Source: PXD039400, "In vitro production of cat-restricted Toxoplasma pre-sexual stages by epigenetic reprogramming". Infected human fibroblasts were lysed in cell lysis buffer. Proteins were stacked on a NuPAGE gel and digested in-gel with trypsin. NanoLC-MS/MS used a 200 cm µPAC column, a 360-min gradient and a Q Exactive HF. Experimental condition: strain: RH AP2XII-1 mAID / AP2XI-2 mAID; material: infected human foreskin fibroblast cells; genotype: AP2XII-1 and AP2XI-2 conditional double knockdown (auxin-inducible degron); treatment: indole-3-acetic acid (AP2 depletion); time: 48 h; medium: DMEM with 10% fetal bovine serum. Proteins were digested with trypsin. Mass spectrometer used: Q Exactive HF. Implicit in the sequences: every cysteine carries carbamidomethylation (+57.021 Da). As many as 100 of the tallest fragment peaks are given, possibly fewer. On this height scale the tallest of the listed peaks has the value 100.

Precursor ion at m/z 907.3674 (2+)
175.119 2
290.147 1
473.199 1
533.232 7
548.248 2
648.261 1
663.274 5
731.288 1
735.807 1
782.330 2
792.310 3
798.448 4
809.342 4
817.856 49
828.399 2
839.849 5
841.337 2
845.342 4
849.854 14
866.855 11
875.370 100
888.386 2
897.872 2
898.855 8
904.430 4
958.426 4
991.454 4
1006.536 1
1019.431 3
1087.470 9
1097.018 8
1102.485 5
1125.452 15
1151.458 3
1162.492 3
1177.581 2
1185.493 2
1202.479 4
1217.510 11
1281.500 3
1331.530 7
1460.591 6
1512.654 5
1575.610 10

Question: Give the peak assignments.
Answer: y1+ = 175.119; y2+ = 290.147; y4+ = 533.232; y5+ = 648.261; y9+ = 1151.458; y13++ = 849.854; b4+ = 548.248; b5+ = 663.274; b6+ = 792.310; b8+ = 1019.431; b10+ = 1281.500; y7-CH4SO+ = 845.342; y8-CH4SO+ = 958.426; y9-CH4SO+ = 1087.470; y11-CH4SO+ = 1331.530; y13-CH4SO++ = 817.856; y13-NH3++ = 841.337; b7-NH3+ = 888.386; b9-CH4SO+ = 1102.485; b10-CH4SO+ = 1217.510; b12-CH4SO+ = 1460.591; a8+ = 991.454; precursor-CH4SO++ = 875.370; precursor-NH3++ = 898.855

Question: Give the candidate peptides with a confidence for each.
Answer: DFREDELNM(ox)DNEDR, probability 99%

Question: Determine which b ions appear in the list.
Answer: b4, b5, b6, b8 and b10.

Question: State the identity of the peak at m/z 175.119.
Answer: The peak at m/z 175.119 is assigned to y1+, which represents the last residue (R), charge 1+.

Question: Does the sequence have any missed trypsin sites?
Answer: Missed after R3; count 1.